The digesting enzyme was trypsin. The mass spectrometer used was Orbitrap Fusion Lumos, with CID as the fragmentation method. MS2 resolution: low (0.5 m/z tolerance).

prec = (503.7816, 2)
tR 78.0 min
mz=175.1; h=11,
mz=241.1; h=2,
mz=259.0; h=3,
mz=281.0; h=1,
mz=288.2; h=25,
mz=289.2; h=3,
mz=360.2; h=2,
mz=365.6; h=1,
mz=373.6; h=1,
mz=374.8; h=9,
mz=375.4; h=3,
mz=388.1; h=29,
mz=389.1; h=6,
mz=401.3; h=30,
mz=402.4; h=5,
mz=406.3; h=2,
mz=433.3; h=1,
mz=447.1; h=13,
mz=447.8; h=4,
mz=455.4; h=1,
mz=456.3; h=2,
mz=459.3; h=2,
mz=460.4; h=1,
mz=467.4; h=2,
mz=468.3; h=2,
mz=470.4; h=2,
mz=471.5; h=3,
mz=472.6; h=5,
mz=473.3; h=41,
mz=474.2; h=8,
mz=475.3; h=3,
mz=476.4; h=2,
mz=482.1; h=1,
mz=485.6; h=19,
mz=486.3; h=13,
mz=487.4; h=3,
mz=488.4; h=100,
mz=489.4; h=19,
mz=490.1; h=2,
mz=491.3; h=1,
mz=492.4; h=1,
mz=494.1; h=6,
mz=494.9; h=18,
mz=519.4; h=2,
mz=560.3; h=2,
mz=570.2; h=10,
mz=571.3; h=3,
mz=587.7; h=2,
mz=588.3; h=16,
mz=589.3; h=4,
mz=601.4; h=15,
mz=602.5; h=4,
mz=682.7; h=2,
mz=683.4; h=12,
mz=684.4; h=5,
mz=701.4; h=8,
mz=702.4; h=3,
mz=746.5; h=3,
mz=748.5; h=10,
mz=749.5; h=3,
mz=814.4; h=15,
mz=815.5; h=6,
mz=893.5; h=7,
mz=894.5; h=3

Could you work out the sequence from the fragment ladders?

Precursor m/z 503.7816 at 2+ works out to 1005.549 Da neutral mass.

For the y series, read from the C-terminus and start from water plus a proton (19.018):
y1 175.1: +156.1 = R
y2 288.2: +113.1 = L/I
y3 401.3: +113.1 = L/I
y4 488.4: +87.1 = S
y5 601.4: +113.0 = L/I
y6 748.5: +147.1 = F
The gap from the last y ion to the whole peptide (MH+) is 258.1, which corresponds to tentatively E + E

That gives <gap 258.1>FLSLLR; these steps do not settle the rest. Leu and Ile weigh the same, so both are written L.

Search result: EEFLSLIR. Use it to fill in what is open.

258.1 = EE (calculated 258.085)
Its calculated mass is 1005.549 Da, and the precursor gives 1005.549.

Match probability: 99%
Ions assigned: 175.1 y1 | 241.1 b2-H2O | 259.0 b2 | 288.2 y2 | 374.8 y6 2+ | 388.1 b3-H2O | 401.3 y3 | 402.4 y3 iso1 | 488.4 y4 | 489.4 y4 iso1 | 494.9 p-H2O 2+ | 588.3 b5-H2O | 589.3 b5-H2O iso1 | 601.4 y5 | 602.5 y5 iso1 | 701.4 b6-H2O | 702.4 b6-H2O iso1 | 748.5 y6 | 749.5 y6 iso1 | 814.4 b7-H2O | 815.5 b7-H2O iso1